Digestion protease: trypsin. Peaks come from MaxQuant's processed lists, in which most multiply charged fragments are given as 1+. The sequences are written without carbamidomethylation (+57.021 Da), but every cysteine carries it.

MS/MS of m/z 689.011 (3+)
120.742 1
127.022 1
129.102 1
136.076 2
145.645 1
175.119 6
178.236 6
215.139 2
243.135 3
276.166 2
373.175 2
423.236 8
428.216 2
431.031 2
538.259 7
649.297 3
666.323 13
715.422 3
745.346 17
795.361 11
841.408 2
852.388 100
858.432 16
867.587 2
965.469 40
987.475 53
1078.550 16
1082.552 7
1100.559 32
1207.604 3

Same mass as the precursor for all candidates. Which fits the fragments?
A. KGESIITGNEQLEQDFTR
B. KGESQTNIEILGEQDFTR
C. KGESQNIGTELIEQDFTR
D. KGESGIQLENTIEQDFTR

KGESQTNIEILGEQDFTR (B).

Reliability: near certain, 99%
Fragment matches:
175.119,y1+
276.166,y2+
423.236,y3+
538.259,y4+
666.323,y5+
795.361,y6+
852.388,y7+
965.469,y8+
1078.550,y9+
1207.604,y10+
745.346,b7+
373.175,b7++
858.432,b8+
987.475,b9+
1100.559,b10+
649.297,y5-NH3+
841.408,b8-NH3+
1082.552,b10-H2O+
215.139,int IE-CO
243.135,int IE
428.216,int LGEQ